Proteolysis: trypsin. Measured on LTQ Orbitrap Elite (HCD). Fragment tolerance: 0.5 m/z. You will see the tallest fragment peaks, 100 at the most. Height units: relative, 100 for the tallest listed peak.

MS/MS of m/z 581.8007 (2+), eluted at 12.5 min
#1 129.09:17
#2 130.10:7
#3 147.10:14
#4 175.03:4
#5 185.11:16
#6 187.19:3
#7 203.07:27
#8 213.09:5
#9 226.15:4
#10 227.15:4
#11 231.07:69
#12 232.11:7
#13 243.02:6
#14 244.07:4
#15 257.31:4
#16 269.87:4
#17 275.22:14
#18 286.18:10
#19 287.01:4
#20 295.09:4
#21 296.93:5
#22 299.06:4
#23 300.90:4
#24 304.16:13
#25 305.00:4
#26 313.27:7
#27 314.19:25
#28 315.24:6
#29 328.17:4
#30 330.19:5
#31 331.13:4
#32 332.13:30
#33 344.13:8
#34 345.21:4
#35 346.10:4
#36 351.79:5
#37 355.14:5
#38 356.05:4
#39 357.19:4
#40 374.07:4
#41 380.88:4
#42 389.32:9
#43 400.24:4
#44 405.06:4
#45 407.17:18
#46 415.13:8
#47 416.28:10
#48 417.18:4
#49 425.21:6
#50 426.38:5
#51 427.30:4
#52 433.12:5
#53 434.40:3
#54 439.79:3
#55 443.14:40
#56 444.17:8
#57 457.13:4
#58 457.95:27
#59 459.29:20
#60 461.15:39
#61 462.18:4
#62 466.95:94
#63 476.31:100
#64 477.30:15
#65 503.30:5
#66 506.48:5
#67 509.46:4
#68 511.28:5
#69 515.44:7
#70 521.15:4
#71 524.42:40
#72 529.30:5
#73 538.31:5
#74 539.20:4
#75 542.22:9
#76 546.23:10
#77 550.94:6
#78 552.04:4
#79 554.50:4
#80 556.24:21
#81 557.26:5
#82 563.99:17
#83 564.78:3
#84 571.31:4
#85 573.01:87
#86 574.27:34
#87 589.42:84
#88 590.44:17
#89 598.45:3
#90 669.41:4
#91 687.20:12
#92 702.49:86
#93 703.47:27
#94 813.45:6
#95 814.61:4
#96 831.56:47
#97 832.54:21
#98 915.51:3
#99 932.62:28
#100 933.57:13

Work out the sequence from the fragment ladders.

With a charge of 2+, the precursor at m/z 581.8007 amounts to 1161.587 Da as a neutral molecule.

The y ions, taken from the C-terminus, build up from water plus a proton (19.018):
y1 147.10: +128.08 = K/Q
y2 275.22: +128.12 = K/Q
y3 389.32: +114.10 = N
y4 476.31: +86.99 = S
y5 589.42: +113.11 = L/I
y6 702.49: +113.07 = L/I
y7 831.56: +129.07 = E
y8 932.62: +101.06 = T
Gap from the last y ion to MH+: 229.97 = a gap consistent with D + D, or E + T, or M + V

Stepping through the b ions from the N-terminus, beginning from a proton (1.007):
b2 231.07: +230.06 = a gap consistent with D + D, or E + T, or M + V
b3 332.13: +101.06 = T
b4 461.15: +129.02 = E
b5 574.27: +113.12 = L/I

These singly charged ions give only part of the sequence: [230.06 Da]TELLSN(K/Q)(K/Q). Mass does not tell L from I, so L stands for either.

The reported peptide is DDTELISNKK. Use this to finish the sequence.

DD accounts for the 230.06 gap (calc. 230.054).
Calculated mass 1161.588 Da; observed 1161.587 Da.

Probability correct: 99%
Annotated peaks:
y1-18 129.09
y1 147.10
a2 203.07
b2-18 213.09
b2 231.07
y2 275.22
a3 304.16
b3-18 314.19
b3 332.13
y3 389.32
y7^2+ 416.28
a4 433.12
b4-18 443.14
b4-18 isotope 444.17
y8-18^2+ 457.95
y4-17 459.29
b4 461.15
b4 isotope 462.18
y8^2+ 466.95
y4 476.31
y4 isotope 477.30
y9^2+ 524.42
a5 546.23
b5-18 556.24
b5-18 isotope 557.26
precursor-18^2+ 573.01
b5 574.27
y5 589.42
y5 isotope 590.44
b6-18 669.41
y6 702.49
y6 isotope 703.47
y7 831.56
y7 isotope 832.54
y8-17 915.51
y8 932.62
y8 isotope 933.57